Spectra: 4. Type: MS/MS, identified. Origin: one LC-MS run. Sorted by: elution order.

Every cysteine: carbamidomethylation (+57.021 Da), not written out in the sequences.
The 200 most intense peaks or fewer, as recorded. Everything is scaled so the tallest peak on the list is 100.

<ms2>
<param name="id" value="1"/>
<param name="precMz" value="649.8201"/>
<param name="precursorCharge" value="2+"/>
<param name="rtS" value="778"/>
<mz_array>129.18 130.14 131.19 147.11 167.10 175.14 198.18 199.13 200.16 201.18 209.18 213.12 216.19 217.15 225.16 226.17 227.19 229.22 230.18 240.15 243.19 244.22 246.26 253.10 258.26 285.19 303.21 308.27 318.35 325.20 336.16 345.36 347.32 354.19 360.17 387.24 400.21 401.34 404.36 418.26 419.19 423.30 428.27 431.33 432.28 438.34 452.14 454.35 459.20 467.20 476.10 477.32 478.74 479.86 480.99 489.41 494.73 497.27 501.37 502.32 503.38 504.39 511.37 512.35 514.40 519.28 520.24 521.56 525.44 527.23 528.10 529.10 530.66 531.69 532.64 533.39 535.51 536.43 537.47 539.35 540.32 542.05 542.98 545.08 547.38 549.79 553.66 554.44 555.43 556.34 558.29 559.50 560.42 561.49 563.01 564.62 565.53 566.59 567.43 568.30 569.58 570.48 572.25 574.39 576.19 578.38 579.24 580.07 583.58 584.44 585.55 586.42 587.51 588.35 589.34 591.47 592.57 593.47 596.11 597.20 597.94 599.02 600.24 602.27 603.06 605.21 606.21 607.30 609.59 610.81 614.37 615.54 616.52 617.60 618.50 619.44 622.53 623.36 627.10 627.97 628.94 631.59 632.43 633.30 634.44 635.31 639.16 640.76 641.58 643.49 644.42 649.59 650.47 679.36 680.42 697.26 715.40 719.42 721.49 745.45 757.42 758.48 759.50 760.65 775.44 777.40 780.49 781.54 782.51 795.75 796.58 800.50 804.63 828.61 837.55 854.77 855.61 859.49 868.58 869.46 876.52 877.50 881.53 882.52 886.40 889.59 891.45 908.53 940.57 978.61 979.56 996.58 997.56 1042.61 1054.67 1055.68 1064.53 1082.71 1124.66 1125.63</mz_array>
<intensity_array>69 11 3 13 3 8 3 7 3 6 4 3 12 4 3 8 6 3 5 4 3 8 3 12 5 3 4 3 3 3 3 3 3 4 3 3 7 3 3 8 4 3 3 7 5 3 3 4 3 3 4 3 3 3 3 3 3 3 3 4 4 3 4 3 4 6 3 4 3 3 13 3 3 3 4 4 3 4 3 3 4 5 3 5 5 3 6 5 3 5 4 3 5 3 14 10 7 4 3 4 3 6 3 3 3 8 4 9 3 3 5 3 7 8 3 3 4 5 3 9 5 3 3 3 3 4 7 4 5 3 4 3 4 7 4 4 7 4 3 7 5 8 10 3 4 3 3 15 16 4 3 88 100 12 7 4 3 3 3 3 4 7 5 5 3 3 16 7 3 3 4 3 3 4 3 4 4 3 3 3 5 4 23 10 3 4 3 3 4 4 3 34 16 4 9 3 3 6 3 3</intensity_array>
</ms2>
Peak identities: a2+ = 147.11, b2+ or y1+ = 175.14, y2+ = 246.26, b3-H2O+ = 285.19, b3+ = 303.21, y3+ = 360.17, b4-H2O+ = 400.21, b4+ = 418.26, y4+ = 431.33, b5-NH3+ = 502.32, b5+ = 519.28, y10++ or b11++ = 563.01, y5+ = 578.38, y5+ M+1 = 579.24, precursor-H2O++ = 640.76, y6+ = 679.36, b7+ = 721.49, y7+ = 780.49, y7+ M+1 = 781.54, y8+ = 881.53, y8+ M+1 = 882.52, y9+ = 996.58, y9+ M+1 = 997.56
Putative peptide: SSKDTTTFANAR (prob. 0.99)
Mass error: -0.5 ppm
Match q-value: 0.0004
Observed mass: 1297.626 Da

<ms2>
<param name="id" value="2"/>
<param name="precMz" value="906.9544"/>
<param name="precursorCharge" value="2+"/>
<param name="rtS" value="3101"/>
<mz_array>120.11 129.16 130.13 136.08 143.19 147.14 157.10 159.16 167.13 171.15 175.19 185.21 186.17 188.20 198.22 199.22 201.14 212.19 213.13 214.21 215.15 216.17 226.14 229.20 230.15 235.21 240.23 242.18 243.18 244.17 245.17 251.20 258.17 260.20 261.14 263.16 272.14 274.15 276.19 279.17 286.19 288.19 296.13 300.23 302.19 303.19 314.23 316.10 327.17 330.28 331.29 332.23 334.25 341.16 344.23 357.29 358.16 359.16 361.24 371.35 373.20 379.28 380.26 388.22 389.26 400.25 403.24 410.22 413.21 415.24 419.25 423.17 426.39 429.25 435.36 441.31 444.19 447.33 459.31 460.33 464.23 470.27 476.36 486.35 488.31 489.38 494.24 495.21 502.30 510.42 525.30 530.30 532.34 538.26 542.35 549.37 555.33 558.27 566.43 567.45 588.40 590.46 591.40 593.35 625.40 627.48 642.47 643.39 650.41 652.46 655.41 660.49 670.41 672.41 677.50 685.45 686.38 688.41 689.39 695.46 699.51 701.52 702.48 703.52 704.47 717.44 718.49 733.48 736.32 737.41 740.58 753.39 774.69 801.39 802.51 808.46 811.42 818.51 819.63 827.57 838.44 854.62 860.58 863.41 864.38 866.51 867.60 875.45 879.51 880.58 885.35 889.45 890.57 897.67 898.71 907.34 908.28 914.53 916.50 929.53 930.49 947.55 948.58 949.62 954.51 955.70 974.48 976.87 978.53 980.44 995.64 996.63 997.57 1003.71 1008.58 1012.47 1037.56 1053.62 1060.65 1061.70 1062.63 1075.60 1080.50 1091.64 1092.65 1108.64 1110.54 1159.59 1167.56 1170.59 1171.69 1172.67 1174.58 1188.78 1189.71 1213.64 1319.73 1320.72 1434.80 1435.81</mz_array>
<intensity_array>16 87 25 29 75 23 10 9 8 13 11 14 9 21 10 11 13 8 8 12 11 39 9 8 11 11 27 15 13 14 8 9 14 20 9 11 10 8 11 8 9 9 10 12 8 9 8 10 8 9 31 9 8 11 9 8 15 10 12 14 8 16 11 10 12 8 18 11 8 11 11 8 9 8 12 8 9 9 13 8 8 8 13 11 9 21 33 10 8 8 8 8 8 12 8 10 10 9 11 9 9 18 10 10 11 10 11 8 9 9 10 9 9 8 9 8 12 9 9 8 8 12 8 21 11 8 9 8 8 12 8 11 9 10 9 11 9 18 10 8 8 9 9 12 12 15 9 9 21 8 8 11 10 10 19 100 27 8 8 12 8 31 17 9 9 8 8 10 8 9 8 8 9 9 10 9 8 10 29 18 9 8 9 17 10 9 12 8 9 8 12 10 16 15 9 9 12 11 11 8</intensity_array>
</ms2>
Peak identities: y1-H2O+ = 129.16, imm Y = 136.08, y1+ = 147.14, a2+ = 188.20, b2+ = 216.17, y2+ = 260.20, b3-H2O+ = 361.24, b3+ = 379.28, y3+ = 388.22, y4+ = 489.38, b4+ = 494.24, b4+ M+1 = 495.21, y5+ = 590.46, b5+ = 625.40, y6+ = 703.52, y6+ M+1 = 704.47, b6-NH3+ = 736.32, b6+ = 753.39, y7+ = 818.51, y7+ M+1 = 819.63, b7+ = 866.51, b7+ M+1 = 867.60, y8+ = 947.55, y8+ M+1 = 948.58, y9+ = 1060.65, y9+ M+1 = 1061.70, b9+ = 1110.54, y10+ = 1188.78, y10+ M+1 = 1189.71, y11+ = 1319.73, y11+ M+1 = 1320.72, y12+ = 1434.80, y12+ M+1 = 1435.81
Putative peptide: SKYDMQIEDLTTQLK (prob. 0.99)
Mass error: -1.8 ppm
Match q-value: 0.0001
Observed mass: 1811.894 Da

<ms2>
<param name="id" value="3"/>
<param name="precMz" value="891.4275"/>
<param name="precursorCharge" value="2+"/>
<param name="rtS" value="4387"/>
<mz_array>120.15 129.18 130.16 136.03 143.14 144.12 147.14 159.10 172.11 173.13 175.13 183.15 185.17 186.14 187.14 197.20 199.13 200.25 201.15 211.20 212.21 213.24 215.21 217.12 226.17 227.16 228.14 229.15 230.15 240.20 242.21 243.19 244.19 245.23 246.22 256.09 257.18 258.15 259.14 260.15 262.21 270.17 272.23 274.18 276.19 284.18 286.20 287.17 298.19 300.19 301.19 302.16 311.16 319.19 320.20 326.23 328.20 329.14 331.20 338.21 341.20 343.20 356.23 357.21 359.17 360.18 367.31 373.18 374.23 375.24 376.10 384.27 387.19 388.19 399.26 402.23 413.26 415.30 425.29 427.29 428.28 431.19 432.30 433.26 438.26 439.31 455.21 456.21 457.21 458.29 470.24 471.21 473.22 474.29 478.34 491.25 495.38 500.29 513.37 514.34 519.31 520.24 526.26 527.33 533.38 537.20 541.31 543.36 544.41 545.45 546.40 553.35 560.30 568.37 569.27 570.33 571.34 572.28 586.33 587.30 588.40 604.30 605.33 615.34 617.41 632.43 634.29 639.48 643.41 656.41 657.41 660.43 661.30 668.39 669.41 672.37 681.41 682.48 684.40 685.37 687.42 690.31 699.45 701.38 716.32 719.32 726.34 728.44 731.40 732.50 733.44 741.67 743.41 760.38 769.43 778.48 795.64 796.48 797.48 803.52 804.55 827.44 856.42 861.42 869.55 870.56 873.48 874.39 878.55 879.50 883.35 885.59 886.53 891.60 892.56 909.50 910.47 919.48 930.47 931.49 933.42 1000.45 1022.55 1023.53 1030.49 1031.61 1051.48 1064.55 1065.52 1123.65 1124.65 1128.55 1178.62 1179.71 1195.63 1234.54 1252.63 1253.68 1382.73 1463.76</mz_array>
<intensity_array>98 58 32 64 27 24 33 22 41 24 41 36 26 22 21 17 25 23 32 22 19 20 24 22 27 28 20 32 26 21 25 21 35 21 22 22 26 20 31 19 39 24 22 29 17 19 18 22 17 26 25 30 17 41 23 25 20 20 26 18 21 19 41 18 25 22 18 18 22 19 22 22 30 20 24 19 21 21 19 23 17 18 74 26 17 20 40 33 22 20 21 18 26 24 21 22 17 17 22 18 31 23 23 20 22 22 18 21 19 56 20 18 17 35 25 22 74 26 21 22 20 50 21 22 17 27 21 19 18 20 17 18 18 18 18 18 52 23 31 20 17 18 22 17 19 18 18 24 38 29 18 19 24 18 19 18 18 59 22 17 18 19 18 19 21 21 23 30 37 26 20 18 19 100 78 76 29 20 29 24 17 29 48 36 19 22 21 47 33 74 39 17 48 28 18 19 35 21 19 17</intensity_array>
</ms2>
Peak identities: imm F = 120.15, y1-H2O+ = 129.18, y1+ = 147.14, imm W = 159.10, b2+ = 172.11, y2+ = 262.21, b3-NH3+ = 302.16, b3+ = 319.19, b4-NH3+ = 359.17, y3+ = 375.24, b4+ = 376.10, y4-NH3+ = 415.30, y4+ = 432.30, y4+ M+1 = 433.26, b5-H2O+ = 473.22, b5+ = 491.25, y5+ = 545.45, y5+ M+1 = 546.40, b6-H2O+ = 586.33, b6-NH3+ = 587.30, b6+ = 604.30, b6+ M+1 = 605.33, b7-NH3+ = 701.38, y6+ = 731.40, y7+ = 878.55, y7+ M+1 = 879.50, b10+ = 1051.48, y9+ = 1064.55, y9+ M+1 = 1065.52, y10+ = 1178.62, y10+ M+1 = 1179.71, y13+ = 1463.76
Putative peptide: NGFGDLNGEFWLGLDK (prob. 0.99)
Mass error: -0.9 ppm
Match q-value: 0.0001
Observed mass: 1780.840 Da

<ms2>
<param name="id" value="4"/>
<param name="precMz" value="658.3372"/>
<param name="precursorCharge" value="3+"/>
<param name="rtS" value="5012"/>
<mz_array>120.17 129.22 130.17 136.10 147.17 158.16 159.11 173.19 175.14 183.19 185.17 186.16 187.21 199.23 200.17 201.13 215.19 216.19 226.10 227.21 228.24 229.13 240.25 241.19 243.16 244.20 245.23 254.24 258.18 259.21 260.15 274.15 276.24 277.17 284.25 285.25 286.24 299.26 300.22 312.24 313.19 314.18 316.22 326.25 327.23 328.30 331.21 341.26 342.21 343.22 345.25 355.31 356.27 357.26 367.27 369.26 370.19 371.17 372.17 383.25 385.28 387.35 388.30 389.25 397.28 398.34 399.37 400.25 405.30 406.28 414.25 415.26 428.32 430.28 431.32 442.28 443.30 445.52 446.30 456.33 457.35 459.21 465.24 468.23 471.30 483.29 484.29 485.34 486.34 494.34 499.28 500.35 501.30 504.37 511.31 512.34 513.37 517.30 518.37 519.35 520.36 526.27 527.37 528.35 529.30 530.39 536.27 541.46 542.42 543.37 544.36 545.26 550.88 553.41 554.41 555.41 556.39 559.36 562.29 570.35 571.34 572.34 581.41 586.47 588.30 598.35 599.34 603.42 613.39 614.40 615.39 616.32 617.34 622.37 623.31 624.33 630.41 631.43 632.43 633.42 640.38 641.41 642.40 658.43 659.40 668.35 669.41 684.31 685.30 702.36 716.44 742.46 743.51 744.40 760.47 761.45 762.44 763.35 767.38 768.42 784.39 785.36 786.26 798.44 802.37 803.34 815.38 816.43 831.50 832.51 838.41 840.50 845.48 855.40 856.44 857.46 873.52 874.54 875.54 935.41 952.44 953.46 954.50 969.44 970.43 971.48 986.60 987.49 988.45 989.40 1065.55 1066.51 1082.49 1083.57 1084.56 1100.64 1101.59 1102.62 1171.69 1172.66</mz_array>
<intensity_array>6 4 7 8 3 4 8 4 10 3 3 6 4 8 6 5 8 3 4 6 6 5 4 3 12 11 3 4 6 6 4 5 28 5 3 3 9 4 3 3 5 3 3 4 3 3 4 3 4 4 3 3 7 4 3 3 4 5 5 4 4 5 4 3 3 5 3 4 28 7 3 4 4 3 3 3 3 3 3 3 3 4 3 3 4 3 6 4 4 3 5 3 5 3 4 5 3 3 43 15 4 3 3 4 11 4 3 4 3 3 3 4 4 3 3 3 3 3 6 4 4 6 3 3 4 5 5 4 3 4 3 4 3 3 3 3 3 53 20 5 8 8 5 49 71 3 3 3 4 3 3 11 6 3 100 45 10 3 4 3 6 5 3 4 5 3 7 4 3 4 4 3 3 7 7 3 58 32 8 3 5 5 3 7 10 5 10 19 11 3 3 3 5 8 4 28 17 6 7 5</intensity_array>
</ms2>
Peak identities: b2+ = 173.19, y1+ = 175.14, y2+ = 276.24, b3+ = 286.24, b4+ = 400.25, y3+ = 405.30, y3+ M+1 = 406.28, y4+ = 518.37, y4+ M+1 = 519.35, b5+ = 529.30, b5+ M+1 = 530.39, b6+ = 616.32, y5+ = 631.43, y5+ M+1 = 632.43, y6-H2O+ = 742.46, y6+ = 760.47, y6+ M+1 = 761.45, b7+ = 802.37, b7+ M+1 = 803.34, y7+ or b8+ = 873.52, b9-NH3+ = 970.43, b9-NH3+ M+1 = 971.48, y8+ = 986.60, b9+ = 987.49, b9+ M+1 = 988.45, y9+ or b10+ = 1100.64, y10+ = 1171.69, y10+ M+1 = 1172.66
Putative peptide: DGINESWANLLELIETR (prob. 0.99)
Mass error: -0.2 ppm
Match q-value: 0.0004
Observed mass: 1971.990 Da

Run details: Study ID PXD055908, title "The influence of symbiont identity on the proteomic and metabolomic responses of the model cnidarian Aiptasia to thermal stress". The origin of the sample is Exaiptasia diaphana. Experimental condition: material: host tissue fraction (symbionts removed). The digesting enzyme was trypsin. Fragmentation was carried out by HCD, with Orbitrap Fusion Lumos as the instrument. MS2 resolution: low (0.5 m/z tolerance).